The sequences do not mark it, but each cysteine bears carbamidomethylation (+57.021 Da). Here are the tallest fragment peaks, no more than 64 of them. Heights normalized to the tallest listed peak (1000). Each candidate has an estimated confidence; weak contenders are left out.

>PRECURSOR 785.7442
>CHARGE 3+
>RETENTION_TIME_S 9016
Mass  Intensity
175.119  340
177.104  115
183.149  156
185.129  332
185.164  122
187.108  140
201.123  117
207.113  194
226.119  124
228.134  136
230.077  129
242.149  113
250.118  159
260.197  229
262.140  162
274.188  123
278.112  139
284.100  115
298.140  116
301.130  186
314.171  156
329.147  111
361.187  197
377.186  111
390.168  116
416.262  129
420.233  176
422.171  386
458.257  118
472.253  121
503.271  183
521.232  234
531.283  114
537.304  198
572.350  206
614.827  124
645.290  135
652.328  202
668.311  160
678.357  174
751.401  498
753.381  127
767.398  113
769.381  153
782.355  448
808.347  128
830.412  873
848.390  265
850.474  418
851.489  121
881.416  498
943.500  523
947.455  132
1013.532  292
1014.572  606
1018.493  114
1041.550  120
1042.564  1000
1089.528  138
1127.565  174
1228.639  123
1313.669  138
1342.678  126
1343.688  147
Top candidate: SFLRPNDLVWNYVVDNYLK (0.98)
Mods: none
Molecular formula: C111H163N27O30
Theoretical neutral mass: 2354.2059 Da
Error: +2.1 ppm
Organism: Cupriavidus metallidurans
Cleavage: one end was not made by the enzyme
Residues whose order the peaks leave open: S1-D7, N16-Y17, L18-K19
Ion assignments:
a2: 207.113
y2: 260.197
VVD internal: 314.171
VDN internal: 329.147
b8^2+: 472.253
y4: 537.304
b10^2+: 614.827
y5: 652.328
y6: 751.401
b12^2+: 753.381
b7: 830.412
y7: 850.474
b8: 943.500
y8: 1013.532
a9: 1014.572
b9: 1042.564
y9: 1127.565
b10: 1228.639
y10: 1313.669
b11: 1342.678
b11 isotope: 1343.688

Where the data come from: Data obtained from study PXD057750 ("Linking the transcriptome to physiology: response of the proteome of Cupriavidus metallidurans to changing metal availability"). Organism: Cupriavidus metallidurans CH34. Digestion of the proteins employed trypsin. The instrument was Orbitrap Exploris 480, and the fragmentation method was HCD.